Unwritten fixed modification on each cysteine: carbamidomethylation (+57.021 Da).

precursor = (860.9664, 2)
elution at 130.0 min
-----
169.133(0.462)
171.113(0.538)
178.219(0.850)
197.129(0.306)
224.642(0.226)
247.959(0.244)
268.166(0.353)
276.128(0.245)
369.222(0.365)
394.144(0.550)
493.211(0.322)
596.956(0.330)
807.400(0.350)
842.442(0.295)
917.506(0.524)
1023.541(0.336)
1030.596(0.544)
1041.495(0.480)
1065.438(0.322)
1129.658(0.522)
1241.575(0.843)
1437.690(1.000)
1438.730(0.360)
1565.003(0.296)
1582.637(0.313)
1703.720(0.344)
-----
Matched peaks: 917.506 is y11, 1030.596 is y12 +I, 1129.658 is y13 +V, 394.144 is b3 +MFD, 493.211 is b4 +V
Peptide call: MFDVVVIGGGISGLSAAK
How sure: 90%
PTMs: none; Theoretical neutral mass: 1719.9229 Da; Precursor error: -2.7 ppm; Matched intensity: 22%; Cleavages seen: 5 of 17; Taxon: Homo sapiens; Measured neutral mass: 1719.918 Da; Termini: one end was not made by the enzyme

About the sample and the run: The sample material stems from Homo sapiens. Sample conditions: material: retinal pigment epithelium, organelle-enriched fraction; clinical group: early AMD (Minnesota Grading System stage 2). Proteins were digested with trypsin. The mass spectrometer used for acquisition was Orbitrap Fusion Lumos.